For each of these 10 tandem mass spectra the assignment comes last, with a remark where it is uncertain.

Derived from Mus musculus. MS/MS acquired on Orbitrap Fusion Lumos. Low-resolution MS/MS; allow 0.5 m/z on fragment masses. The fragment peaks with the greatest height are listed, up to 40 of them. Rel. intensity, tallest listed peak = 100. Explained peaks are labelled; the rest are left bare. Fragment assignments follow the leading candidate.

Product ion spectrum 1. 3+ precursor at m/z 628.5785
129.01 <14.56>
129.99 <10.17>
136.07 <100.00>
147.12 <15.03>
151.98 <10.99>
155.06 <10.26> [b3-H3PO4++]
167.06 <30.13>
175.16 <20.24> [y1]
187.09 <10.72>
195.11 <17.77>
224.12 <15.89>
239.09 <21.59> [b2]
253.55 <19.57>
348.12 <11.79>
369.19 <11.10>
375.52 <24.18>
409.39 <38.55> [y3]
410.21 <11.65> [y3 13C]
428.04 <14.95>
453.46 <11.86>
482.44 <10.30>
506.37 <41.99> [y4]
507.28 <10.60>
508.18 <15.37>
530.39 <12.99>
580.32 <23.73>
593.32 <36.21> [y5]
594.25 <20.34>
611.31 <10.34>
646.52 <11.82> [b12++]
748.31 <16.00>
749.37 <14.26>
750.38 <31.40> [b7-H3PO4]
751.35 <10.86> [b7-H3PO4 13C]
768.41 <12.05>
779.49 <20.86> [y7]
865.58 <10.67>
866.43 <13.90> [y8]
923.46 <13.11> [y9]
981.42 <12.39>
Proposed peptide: THS(ph)TSS(ph)SIGSGESPFSR
Match confidence: very weak
Not ruled out: THS(ph)TSSS(ph)IGSGESPFSR - very weak; THS(ph)TS(ph)SSIGSGESPFSR - very weak; THSTS(ph)S(ph)SIGSGESPFSR - very weak

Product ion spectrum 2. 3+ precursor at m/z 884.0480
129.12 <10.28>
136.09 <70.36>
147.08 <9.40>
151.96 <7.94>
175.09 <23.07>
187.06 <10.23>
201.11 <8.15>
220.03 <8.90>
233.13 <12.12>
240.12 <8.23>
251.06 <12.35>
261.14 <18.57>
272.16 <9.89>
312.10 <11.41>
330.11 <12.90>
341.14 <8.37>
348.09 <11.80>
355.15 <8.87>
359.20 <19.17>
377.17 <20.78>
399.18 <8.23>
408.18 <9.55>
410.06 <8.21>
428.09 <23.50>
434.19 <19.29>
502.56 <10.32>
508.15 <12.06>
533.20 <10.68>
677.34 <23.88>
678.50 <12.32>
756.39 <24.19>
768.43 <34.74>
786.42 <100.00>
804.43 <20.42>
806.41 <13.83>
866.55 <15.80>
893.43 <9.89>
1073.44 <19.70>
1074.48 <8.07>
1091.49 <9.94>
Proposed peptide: not identified

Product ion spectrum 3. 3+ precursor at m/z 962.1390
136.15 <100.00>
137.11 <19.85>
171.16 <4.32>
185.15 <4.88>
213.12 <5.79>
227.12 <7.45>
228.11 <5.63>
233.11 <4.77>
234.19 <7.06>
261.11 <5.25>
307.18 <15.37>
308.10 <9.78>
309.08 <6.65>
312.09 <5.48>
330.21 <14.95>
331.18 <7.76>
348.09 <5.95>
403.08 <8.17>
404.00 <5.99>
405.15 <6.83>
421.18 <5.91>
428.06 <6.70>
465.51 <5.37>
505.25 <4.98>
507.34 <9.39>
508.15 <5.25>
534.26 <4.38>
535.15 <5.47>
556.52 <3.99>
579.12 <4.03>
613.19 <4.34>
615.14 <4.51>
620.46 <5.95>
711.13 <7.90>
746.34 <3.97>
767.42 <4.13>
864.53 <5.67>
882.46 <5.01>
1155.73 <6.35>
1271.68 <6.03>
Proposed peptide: no confident match

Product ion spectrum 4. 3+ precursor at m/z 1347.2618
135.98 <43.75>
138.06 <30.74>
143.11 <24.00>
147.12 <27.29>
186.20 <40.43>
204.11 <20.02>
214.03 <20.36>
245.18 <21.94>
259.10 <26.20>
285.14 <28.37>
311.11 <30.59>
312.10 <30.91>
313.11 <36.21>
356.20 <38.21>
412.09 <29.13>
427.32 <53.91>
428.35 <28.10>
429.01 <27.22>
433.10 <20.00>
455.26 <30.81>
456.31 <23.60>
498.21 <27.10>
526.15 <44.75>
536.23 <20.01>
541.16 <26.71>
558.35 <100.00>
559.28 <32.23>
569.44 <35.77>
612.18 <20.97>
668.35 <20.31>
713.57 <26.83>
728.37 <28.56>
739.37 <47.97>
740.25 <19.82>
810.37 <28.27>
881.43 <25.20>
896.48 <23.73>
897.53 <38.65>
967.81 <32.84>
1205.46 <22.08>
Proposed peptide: not identified

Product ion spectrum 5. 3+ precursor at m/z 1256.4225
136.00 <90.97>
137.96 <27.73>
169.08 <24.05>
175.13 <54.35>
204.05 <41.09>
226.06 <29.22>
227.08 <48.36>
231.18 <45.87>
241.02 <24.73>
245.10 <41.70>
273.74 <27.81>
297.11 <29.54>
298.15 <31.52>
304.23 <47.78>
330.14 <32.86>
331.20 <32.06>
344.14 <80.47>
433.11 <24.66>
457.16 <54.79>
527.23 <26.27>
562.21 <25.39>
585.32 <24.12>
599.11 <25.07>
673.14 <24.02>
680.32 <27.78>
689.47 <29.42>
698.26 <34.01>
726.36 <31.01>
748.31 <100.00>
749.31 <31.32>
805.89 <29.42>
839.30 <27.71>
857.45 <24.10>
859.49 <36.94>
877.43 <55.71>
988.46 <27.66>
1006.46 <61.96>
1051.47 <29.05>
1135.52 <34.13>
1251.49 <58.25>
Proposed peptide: unassigned

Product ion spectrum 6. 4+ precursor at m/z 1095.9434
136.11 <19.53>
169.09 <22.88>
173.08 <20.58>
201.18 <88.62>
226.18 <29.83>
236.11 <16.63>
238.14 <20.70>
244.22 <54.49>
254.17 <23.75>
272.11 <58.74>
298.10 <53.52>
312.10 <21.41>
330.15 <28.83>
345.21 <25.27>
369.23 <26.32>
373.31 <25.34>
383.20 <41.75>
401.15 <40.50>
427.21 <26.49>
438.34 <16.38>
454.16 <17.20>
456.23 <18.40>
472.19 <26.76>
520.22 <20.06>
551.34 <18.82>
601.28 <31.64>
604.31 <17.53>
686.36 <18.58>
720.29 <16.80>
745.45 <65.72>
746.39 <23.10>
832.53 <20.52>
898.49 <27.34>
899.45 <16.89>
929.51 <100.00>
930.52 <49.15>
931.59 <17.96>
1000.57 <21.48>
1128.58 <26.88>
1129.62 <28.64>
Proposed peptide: none found

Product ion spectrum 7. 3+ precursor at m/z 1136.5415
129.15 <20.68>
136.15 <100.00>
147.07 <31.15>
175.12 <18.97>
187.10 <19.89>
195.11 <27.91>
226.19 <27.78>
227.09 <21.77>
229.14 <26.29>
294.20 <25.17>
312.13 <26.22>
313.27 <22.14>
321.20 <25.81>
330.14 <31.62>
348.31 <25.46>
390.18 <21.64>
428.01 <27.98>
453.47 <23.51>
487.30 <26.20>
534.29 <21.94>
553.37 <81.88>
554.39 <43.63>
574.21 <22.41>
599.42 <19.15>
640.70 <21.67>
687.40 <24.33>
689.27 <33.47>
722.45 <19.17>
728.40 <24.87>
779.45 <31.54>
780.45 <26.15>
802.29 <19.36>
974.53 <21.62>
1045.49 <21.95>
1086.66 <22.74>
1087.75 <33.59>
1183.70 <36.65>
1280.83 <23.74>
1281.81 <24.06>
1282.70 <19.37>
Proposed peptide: no peptide assigned

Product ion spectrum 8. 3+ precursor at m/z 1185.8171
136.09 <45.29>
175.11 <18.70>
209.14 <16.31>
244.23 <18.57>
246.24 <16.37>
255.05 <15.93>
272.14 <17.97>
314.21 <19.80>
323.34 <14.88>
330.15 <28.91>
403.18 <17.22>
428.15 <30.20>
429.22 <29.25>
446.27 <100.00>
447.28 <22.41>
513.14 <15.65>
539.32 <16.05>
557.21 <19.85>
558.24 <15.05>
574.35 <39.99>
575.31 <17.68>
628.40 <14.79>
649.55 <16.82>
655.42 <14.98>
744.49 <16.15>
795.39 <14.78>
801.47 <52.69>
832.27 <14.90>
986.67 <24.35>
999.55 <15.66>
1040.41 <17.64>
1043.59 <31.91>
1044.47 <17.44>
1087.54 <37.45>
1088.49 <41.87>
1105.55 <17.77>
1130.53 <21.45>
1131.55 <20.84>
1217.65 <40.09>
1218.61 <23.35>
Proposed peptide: not identified

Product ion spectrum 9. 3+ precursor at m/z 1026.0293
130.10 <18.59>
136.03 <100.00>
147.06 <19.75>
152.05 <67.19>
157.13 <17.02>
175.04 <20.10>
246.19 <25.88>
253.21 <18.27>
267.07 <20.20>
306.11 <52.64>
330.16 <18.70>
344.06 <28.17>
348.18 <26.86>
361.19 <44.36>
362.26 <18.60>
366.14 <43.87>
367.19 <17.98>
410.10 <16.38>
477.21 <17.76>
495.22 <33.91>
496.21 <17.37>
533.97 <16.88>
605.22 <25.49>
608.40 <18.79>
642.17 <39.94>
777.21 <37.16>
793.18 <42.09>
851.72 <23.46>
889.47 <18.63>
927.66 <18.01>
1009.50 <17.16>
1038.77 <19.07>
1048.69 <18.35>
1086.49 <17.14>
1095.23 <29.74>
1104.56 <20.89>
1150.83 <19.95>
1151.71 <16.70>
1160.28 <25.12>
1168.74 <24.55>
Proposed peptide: not identified

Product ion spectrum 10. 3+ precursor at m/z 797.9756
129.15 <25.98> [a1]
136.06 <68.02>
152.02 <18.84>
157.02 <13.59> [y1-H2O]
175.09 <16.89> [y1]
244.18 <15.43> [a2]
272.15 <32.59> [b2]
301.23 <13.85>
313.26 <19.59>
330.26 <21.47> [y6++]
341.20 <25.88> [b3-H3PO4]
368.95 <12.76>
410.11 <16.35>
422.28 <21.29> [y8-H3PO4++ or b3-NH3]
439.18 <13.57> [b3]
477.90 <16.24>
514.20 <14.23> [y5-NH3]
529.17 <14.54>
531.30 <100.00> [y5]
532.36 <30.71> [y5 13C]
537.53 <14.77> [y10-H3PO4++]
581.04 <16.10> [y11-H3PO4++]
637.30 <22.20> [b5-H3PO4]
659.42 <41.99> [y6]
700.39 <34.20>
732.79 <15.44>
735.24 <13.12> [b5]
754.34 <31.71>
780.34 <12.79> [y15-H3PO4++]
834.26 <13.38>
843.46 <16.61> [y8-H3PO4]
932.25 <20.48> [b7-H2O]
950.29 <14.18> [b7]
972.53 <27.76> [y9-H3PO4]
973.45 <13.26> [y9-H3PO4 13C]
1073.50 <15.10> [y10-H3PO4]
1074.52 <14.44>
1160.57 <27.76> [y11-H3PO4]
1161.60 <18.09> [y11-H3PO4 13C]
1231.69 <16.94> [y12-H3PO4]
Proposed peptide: RDS(ph)S(ph)ESQLASTES(ph)DKPTTGR
Match confidence: strong
Not ruled out: RDS(ph)S(ph)ESQLAST(ph)ESDKPTTGR - very weak
Mass error: +0.8 ppm | Matched intensity: 68% | Source protein: Protein ARK2N (Ark2n, Q8BH50) | Order not fixed by the main ion series: R1-D2, S4-E5, S6-Q7, L8-D14, P16-G19